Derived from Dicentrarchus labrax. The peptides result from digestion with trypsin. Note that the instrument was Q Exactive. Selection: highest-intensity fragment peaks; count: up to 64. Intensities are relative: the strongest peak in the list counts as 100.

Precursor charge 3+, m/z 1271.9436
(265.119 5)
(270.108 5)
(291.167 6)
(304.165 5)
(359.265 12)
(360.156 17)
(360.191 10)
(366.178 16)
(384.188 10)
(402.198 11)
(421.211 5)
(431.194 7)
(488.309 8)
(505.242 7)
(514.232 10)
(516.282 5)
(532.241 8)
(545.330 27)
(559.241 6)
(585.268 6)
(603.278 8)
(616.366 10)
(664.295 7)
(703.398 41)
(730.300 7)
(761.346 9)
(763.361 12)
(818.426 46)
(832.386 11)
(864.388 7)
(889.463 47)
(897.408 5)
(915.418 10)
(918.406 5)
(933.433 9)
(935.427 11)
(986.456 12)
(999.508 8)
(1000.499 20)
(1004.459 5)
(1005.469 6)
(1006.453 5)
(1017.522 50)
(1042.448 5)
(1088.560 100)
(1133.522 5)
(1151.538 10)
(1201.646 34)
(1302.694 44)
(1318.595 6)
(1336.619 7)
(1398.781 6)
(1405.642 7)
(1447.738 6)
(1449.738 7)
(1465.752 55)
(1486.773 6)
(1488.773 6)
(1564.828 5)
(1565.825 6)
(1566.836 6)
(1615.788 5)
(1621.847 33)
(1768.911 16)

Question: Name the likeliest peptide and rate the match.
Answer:
1. ATTQPFDATAFNASYSDSGLFGVYTIAQADSAGEVIK | 0.99

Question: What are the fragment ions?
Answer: y3 +VIK = 359.265 | y4 +E = 488.309 | y5 +G = 545.330 | y6 +A = 616.366 | y7 +S = 703.398 | y8 +D = 818.426 | y9 +A = 889.463 | y10 +Q = 1017.522 | y11 +A = 1088.560 | y12 +I = 1201.646 | y13 +T = 1302.694 | y14 +Y = 1465.752 | y15 +V = 1564.828 | y16 +G = 1621.847 | y17 +F = 1768.911 | b4 = 402.198 | b7 +PFD = 761.346 | b8 +A = 832.386 | b9 +T = 933.433 | b11 +AF = 1151.538 | b13 +NA = 1336.619 | y10-H2O = 999.508 | y10-NH3 = 1000.499 | y14-H2O = 1447.738 | b4-H2O = 384.188 | b9-H2O = 915.418 | b10-H2O = 986.456 | b11-H2O = 1133.522 | b14-H2O = 1405.642 | internal YT = 265.119 | internal FGV = 304.165 | internal PFD = 360.156 | internal GVYT = 421.211 | internal PFDA = 431.194 | internal PFDAT = 532.241 | internal PFDATA = 603.278 | y15 isotope = 1565.825 | y15 2nd isotope = 1566.836